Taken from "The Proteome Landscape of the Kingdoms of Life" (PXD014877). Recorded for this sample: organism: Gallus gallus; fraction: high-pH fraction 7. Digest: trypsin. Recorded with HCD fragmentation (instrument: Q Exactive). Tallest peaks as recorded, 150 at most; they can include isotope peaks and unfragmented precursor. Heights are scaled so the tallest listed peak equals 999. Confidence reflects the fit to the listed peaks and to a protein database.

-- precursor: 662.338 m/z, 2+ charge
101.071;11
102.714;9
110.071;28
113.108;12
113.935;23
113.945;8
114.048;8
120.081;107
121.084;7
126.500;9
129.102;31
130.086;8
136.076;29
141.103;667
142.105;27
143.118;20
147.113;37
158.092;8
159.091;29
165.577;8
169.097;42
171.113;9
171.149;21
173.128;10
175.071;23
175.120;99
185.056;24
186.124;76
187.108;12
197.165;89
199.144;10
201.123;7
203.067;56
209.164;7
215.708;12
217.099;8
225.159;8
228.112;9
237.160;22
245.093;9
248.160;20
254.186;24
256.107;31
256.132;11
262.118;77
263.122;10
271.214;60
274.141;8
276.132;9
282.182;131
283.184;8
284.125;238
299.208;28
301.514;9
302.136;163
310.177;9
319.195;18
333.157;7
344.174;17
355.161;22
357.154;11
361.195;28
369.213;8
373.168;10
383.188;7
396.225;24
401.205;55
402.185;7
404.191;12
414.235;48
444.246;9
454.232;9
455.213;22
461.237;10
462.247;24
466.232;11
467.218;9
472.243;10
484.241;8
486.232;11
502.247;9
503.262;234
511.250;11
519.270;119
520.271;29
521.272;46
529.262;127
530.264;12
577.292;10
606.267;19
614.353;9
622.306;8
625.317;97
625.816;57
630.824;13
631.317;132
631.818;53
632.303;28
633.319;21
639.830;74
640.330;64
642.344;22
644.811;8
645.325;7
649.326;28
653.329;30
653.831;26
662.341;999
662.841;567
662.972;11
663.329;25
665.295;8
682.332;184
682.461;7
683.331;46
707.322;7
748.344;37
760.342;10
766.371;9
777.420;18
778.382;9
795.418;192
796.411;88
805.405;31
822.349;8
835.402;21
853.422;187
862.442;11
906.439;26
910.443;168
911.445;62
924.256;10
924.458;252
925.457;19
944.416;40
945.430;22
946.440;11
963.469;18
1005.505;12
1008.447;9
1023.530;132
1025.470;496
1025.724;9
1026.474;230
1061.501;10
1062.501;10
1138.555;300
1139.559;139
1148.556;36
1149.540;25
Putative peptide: K[Carbamidomethyl]LDDLYGTWR [85%]; alternatively [Carbamidomethyl]-KLDDLYGTWR [5%]
Modifications: carbamidomethylation on K1
Molecular formula: C60H90N16O18
Explained intensity: 52%
Bonds covered: 9 of 9
Neutral mass: 1322.661 Da
Peak assignments (first sequence):
mz,ion
175.120,y1 +R
361.195,y2 +W
462.247,y3 +T
519.270,y4 +G
682.332,y5 +Y
795.418,y6 +L
910.443,y7 +D
1025.470,y8 +D
1138.555,y9 +L
299.208,b2 +K[Carbamidomethyl]L
414.235,b3 +D
529.262,b4 +D
642.344,b5 +L
805.405,b6 +Y
862.442,b7 +G
963.469,b8 +T
158.092,y1-NH3
344.174,y2-NH3
502.247,y4-NH3
333.157,y5-NH3 2+
778.382,y6-NH3
1008.447,y8-NH3
282.182,b2-NH3
396.225,b3-H2O
511.250,b4-H2O
625.317,b5-NH3
271.214,a2
614.353,a5
777.420,a6
653.329,parent-H2O 2+
662.341,parent 2+
136.076,imm. Y
159.091,imm. W
283.184,b2-NH3 13C
520.271,y4 13C
530.264,b4 13C
653.831,parent-H2O 2+ 13C
662.841,parent 2+ 13C
683.331,y5 13C
911.445,y7 13C
1026.474,y8 13C
1139.559,y9 13C